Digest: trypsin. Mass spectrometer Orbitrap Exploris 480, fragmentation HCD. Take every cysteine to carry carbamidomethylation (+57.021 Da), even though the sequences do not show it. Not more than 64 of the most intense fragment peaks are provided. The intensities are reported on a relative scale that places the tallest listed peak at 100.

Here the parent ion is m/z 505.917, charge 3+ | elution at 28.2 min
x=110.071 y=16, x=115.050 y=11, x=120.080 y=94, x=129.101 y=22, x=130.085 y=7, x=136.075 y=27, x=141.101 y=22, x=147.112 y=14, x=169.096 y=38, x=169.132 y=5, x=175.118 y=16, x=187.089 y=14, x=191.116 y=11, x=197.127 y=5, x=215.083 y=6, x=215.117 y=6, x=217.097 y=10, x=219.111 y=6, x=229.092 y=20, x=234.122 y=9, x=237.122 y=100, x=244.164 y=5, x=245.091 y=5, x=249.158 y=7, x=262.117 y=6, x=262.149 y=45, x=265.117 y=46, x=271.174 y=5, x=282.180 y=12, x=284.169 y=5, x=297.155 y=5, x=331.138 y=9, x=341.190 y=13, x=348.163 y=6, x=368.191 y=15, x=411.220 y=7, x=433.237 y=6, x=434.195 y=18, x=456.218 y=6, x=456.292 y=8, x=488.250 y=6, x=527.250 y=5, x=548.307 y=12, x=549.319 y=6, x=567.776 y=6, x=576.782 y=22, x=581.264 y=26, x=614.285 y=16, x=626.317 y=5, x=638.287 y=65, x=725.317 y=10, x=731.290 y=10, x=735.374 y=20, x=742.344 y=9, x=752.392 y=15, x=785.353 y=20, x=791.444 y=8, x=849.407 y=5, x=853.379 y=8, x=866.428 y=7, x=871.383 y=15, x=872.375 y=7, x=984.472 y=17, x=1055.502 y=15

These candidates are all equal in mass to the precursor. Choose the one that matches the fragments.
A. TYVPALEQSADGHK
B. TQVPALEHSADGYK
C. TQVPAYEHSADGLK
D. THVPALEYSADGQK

Best fit: A
b and y ions that find a matching peak: 13 for A, 1 for B, 1 for C and 1 for D.

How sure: 0.99
Explained peaks:
  110.07 immonium H
  129.10 y1-H2O
  130.09 y1-NH3
  136.08 immonium Y
  147.11 y1
  237.12 a2
  265.12 b2
  282.18 internal-PAL
  284.17 y2
  341.19 y3
  411.22 internal-PALE
  456.22 y4
  527.25 y5
  567.78 y11-H2O^2
  576.78 y11^2
  614.29 y6
  626.32 y12^2
  725.32 y7-NH3
  742.34 y7
  853.38 y8-H2O
  871.38 y8
  984.47 y9
  1055.50 y10